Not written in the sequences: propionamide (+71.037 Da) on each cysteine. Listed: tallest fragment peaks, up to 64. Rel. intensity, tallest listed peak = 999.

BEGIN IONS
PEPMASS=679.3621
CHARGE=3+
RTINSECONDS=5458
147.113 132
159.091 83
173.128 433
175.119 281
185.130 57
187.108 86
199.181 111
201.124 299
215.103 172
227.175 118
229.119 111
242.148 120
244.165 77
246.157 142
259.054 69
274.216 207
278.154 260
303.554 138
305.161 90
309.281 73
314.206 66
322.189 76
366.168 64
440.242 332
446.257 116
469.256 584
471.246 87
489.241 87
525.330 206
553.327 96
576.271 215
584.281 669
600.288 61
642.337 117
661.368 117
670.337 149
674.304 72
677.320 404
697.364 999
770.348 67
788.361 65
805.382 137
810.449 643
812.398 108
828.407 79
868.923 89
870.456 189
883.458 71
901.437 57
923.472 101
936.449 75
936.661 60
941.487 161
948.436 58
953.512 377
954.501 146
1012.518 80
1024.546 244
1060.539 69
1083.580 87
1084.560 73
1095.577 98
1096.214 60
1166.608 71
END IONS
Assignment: TVIQAEIDAAAE[Methyl]LIDFFR (0.90)
Modifications: methylation on E12
Chemical formula: C93H146N22O29
Intensity explained: 59%
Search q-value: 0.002
From protein: Delta-1-pyrroline-5-carboxylate dehydrogenase, mitochondrial (ALDH4A1, A7YWE4)
Residues: 154-171
Precursor neutral mass: 2035.064 Da
Order not fixed by the main ion series: T1-V2, Q4-E6, I7-D8
Explained peaks: a2 (173.128) | y1 (175.119) | int(AE[Methyl]-CO) (187.108) | int(LI-CO) (199.181) | b2 (201.124) | int(AE[Methyl]) (215.103) | int(LI) (227.175) | int(ID) (229.119) | int(IQ) (242.148) | y2-NH3 (305.161) | b3 (314.206) | y2 (322.189) | y3 (469.256) | y4 (584.281) | b6 (642.337) | y5 (697.364) | y6 (810.449) | b8 (870.456) | b9-H2O (923.472) | b9 (941.487) | y7 (953.512) | b10 (1012.518) | y8 (1024.546) | b11 (1083.580) | y9 (1095.577) | y10 (1166.608)

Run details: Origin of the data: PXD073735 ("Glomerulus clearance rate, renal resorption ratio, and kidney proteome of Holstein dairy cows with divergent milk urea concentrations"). Organism of origin: Bos taurus. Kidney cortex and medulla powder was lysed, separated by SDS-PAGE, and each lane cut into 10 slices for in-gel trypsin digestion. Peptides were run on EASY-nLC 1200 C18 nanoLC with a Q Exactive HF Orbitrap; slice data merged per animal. Sample conditions: strain: German Holstein; material: kidney cortex and medulla; medium: total mixed ration, 15% crude protein. Protease: trypsin. Source instrument: Q Exactive HF.